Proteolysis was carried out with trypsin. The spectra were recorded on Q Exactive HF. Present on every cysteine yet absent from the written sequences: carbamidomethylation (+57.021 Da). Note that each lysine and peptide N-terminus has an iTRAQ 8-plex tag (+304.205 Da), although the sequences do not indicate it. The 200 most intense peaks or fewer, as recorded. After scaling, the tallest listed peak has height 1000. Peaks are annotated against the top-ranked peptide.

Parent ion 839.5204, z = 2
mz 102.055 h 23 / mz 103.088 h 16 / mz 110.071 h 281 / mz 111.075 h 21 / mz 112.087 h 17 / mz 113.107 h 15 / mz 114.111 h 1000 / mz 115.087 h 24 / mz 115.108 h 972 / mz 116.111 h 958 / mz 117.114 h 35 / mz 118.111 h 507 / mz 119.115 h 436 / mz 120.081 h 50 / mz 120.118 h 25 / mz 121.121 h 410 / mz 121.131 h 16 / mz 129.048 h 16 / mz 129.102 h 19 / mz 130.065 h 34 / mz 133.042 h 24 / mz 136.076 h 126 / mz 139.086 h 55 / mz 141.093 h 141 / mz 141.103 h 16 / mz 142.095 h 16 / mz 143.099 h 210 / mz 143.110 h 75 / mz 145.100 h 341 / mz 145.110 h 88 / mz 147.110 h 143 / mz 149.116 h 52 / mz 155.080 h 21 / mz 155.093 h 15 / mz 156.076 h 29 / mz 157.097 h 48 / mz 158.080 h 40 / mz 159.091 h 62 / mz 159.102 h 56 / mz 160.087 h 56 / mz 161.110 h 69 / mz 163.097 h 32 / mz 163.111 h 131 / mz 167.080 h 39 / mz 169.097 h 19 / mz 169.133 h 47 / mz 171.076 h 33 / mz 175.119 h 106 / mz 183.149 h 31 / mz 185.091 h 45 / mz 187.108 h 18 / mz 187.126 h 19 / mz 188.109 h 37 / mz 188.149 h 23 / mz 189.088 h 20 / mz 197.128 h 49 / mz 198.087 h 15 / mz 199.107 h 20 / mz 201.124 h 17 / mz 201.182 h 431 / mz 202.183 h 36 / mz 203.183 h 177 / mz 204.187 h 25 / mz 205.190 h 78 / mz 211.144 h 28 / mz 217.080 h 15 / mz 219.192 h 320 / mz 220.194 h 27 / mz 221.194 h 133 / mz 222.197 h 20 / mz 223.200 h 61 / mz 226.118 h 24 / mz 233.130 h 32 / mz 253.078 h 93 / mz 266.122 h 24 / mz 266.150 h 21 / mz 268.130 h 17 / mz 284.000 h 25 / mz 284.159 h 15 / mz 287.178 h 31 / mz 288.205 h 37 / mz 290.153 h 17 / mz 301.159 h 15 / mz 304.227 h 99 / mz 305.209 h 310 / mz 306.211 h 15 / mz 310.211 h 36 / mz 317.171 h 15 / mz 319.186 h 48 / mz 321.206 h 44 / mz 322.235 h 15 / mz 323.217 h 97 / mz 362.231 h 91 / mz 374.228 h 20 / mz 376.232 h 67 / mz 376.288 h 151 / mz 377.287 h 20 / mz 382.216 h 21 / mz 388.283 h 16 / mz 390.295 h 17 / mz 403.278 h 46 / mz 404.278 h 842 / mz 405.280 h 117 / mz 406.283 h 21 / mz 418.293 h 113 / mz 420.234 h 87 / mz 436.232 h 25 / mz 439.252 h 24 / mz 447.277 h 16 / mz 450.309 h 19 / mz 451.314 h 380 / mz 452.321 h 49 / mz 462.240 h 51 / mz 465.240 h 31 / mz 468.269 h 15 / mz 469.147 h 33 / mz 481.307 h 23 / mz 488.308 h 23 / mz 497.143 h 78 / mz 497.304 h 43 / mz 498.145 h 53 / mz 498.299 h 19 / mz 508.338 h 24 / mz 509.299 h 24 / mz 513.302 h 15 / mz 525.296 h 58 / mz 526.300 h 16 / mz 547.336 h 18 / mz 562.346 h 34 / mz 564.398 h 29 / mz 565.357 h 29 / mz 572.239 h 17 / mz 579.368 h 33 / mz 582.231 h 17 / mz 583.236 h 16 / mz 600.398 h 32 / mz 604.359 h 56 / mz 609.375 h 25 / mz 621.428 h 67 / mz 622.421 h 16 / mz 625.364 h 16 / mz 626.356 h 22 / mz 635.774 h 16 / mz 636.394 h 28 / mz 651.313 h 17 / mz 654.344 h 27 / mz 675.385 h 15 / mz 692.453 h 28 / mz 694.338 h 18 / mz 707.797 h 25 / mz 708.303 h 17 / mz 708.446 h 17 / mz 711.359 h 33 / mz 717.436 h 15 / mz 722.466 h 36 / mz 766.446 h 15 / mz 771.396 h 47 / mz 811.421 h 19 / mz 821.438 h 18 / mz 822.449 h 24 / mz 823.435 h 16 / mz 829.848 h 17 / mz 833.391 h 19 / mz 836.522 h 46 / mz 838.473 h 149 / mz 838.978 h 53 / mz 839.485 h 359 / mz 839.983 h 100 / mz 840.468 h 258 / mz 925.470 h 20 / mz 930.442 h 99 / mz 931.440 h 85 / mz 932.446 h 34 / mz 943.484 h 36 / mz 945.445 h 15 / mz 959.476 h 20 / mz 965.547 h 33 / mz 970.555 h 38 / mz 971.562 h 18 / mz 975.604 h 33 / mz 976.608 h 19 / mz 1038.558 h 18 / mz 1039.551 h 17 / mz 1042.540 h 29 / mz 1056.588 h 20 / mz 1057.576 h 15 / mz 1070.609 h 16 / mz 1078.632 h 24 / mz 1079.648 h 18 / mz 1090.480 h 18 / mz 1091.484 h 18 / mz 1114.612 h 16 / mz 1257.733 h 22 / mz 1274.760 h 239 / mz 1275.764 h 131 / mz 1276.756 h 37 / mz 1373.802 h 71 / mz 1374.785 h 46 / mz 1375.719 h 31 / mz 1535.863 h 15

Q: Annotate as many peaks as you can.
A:
ion	m/z
reporter	114.11
reporter	115.11
reporter	116.11
b1	404.28
reporter	118.11
reporter	119.12
reporter	121.12
y1	451.31
tag ion	305.21
y9	1274.76
a1	376.29
y9 iso1	1275.76
b1 iso1	405.28
y1 iso1	452.32
y9 iso2	1276.76
y4	722.47
int. PVL	310.21
reporter	117.11
y6	965.55
b3	600.40
y2	564.40
int. PVLENT	654.34
reporter	120.12
y7	1078.63
int. PVLE	439.25
E immonium	102.06
y9-NH3	1257.73
b1 iso2	406.28
tag ion iso1	306.21
reporter	113.11

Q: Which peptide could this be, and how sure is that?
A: VPVLENTGIK
Conf.: 0.99
Lower-ranked matches: none

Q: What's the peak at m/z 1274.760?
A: Ion y9 is the peak at m/z 1274.760: the last 9 residues (PVLENTGIK), charge 1+.

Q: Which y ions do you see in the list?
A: y1, y2, y4, y6, y7 and y9.

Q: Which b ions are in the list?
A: b1 and b3.